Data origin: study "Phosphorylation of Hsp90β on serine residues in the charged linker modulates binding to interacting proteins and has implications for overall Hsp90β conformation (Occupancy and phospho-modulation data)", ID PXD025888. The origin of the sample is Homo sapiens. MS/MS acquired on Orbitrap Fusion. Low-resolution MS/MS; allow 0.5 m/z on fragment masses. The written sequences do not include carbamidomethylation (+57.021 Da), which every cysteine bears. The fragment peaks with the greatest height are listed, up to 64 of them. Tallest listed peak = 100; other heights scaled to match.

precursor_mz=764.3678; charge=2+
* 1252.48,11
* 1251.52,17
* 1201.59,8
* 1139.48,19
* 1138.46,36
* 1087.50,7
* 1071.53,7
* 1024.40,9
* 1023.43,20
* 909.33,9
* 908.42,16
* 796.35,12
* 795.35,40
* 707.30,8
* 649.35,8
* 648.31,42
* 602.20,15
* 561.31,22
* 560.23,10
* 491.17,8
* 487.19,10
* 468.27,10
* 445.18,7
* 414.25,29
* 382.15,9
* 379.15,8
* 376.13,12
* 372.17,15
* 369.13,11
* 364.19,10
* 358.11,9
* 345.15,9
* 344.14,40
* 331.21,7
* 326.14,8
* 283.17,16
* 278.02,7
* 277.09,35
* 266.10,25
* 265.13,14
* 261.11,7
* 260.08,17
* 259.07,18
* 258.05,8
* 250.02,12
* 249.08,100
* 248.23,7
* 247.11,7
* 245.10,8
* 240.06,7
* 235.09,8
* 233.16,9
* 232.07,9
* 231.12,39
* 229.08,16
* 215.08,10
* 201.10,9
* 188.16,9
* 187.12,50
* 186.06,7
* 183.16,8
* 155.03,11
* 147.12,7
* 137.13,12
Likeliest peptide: EFLDDLFSFMQK[Label:13C(6)15N(2)]
Chance of being right: 99%
Alternatives: none in contention
Modified residues: a heavy SILAC label on K12
Intensity explained: 56%
Order not fixed by the main ion series: E1-F2
Fragment assignments:
249.08,a2
648.31,y5
795.35,y6
1138.46,y9
277.09,b2
414.25,y3
266.10,y2-NH3
561.31,y4
1023.43,y8
1139.48,y9 13C
259.07,b2-H2O
1251.52,y10
908.42,y7
283.17,y2
602.20,b5-H2O
372.17,b3-H2O
265.13,y2-H2O
796.35,y6 13C
137.13,y1-H2O
1252.48,y10 13C
155.03,y1
487.19,b4-H2O
909.33,y7 13C
1024.40,y8 13C
649.35,y5 13C